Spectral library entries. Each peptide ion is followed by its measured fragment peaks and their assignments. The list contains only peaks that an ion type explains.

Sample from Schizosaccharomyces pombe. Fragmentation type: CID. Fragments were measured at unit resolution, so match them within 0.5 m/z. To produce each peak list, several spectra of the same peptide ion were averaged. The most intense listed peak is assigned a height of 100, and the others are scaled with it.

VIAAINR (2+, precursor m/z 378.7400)
185.20 19 a2
213.20 23 b2
272.60 3 y5^2+
284.20 4 b3
289.10 3 y2
355.20 5 b4
402.30 8 y3
468.20 2 b5
473.30 8 y4
544.30 100 y5
545.40 4 y5 iso1
Chance of being right: 0.98